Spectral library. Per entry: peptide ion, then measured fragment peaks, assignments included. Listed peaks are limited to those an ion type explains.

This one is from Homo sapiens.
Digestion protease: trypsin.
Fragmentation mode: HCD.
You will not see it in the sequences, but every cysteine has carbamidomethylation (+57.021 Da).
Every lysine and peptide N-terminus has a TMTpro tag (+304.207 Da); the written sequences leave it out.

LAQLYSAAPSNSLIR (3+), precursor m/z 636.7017
136.075   949 imm(Y)
157.097   33 int. PS-28
159.076   65 int. SA
175.119   192 y1
185.092   40 int. PS
233.092   108 int. YS-18
251.102   38 int. YS
305.215   78 tag ion
386.166   37 int. PSNS
390.304   47 a1
393.726   77 y7(2+)
418.299   225 b1
488.318   34 y4
489.337   319 b2
499.248   33 int. PSNSL
589.399   63 a3
602.360   50 y5
617.394   1000 b3
689.391   143 y6
702.484   60 a4
730.478   501 b4
768.435   40 y7-18
769.425   65 y7-17
786.444   656 y7
857.481   171 y8
893.544   29 b5
928.519   101 y9
929.521   116 y9+i
962.563   40 b6-18
963.565   45 b6-18+i
1015.550   170 y10
1178.615   40 y11
Conf.: confident

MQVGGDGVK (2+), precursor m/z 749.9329
305.215   463 tag ion
408.261   211 a1
436.256   704 b1
451.321   1000 y1
536.319   118 a2
550.390   187 y2
564.314   895 b2
607.410   980 y3
635.387   269 a3
663.377   718 b3
720.404   161 b4
722.441   132 y4
740.932   105 precursor-18(2+)
741.421   99 precursor-17(2+)
777.422   100 b5
779.461   169 y5
836.481   669 y6
892.453   625 b6
935.550   310 y7
949.465   360 b7
1020.542   160 a8
1046.581   137 y8-17
1048.534   302 b8
1063.606   200 y8
Conf.: confident

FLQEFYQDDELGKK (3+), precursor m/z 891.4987
120.081   500 imm(F)
136.076   515 imm(Y)
242.150   94 int. LQ
258.109   81 int. QE
305.216   609 tag ion
371.193   74 int. LQE
424.291   324 a1
451.322   867 y1
452.286   1000 b1
470.828   142 y3(2+)
527.369   168 y4(2+)
537.375   125 a2
565.369   646 b2
591.892   273 y5(2+)
649.404   236 y6(2+)
665.433   109 a3
693.427   592 b3
706.918   84 y7(2+)
794.476   146 a4
822.470   1000 b4
852.483   83 y9(2+)
883.626   95 y2
926.017   76 y10(2+)
926.514   97 y10(2+)+i
940.648   461 y3
941.543   186 a5
969.539   681 b5
1053.734   189 y4
1104.614   102 a6
1111.101   78 y13(2+)
1111.604   151 y13(2+)+i
1132.601   308 b6
1182.770   131 y5
1260.668   176 b7
1297.804   131 y6
1375.685   222 b8
1412.832   159 y7
1490.716   200 b9
1540.899   86 y8
1619.760   163 b10
1703.956   99 y9
1732.842   89 b11
Conf.: confident